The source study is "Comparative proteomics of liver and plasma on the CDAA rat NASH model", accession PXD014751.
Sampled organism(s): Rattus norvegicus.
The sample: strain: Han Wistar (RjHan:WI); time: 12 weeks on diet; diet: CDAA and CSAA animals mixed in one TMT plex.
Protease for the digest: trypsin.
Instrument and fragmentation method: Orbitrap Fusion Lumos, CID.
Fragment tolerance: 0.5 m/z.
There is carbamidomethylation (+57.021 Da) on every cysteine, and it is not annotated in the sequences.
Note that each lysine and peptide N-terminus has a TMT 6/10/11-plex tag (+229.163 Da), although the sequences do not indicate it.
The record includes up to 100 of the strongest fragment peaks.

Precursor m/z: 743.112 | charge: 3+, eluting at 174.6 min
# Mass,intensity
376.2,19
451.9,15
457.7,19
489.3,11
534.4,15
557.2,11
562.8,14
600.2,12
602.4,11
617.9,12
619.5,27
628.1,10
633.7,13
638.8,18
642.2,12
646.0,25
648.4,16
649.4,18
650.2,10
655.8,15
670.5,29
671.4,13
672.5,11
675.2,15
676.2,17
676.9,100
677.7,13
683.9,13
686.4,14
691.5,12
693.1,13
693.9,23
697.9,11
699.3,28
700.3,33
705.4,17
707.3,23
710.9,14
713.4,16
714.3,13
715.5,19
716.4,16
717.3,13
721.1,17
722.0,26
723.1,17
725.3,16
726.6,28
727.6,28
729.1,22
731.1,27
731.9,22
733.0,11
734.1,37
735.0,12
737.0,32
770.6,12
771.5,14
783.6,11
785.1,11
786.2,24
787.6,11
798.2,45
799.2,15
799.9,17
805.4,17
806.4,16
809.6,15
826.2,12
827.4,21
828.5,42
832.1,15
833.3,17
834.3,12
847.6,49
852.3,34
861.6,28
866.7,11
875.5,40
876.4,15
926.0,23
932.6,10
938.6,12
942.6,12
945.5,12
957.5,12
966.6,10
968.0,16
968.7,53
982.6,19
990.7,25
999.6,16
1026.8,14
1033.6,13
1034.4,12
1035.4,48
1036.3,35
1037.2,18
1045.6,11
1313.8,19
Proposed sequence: NVNKPLLDEIVPVYR
How sure: very high
Modified residues: only the fixed ones
Formula: C97[13C]8H173N23[15N]2O27
Calculated monoisotopic mass: 2226.3142 Da
Share of listed intensity explained: 20%
From protein: Golgi resident protein GCP60 (Acbd3, Q7TNY6)
Location: 468-482
Precursor neutral mass: 2226.314 Da
Peak labels:
676.9: b8^2+
847.6: b11^2+
798.2: b10^2+
875.5: y7
737.0: prec-18^3+
619.5: b7^2+
990.7: y8
1313.8: y11
534.4: y4
876.4: y7 M+1
945.5: b13^2+
942.6: y14^2+
557.2: b3